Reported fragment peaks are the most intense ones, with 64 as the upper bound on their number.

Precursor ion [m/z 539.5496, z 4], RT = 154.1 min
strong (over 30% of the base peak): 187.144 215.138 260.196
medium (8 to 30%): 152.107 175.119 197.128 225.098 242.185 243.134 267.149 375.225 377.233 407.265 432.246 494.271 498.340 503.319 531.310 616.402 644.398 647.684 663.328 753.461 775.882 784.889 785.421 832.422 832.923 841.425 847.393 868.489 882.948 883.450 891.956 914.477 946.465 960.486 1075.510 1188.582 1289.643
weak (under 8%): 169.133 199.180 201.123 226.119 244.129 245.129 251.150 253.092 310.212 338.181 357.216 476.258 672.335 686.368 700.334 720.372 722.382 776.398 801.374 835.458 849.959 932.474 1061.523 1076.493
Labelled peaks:
mz,ion
260.196,y2 +IK
375.225,y3 +D
503.319,y4 +K
616.402,y5 +L
753.461,y6 +H
377.233,y6++
868.489,y7 +D
849.959,y14++
914.477,y15++ +E
647.684,y16+++ +L
215.138,b2 +LT
1061.523,b9
242.185,y2-H2O
357.216,y3-H2O
197.128,b2-H2O
310.212,b3-H2O
187.144,a2
225.098,internal DH-CO
243.134,internal LE
244.129,internal KD
251.150,internal HL
253.092,internal DH
494.271,internal DHLK
Match: LTLEEGRDFLLDHLKDIK (confident, 99%)
Modified residues: none
Molecular formula: C97H159N25O30
Calculated monoisotopic mass: 2154.1685 Da
Backbone bonds with an ion: 10 of 17
Protein's organism: Saccharomyces cerevisiae
Precursor neutral mass: 2154.169 Da

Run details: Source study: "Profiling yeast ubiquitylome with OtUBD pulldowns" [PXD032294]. The sample was prepared from Saccharomyces cerevisiae. Experimental condition: material: whole cell lysate, affinity pulldown eluate; medium: YPD; time: mid-exponential phase. Enzyme: trypsin. The mass spectrometer used for acquisition was Q Exactive.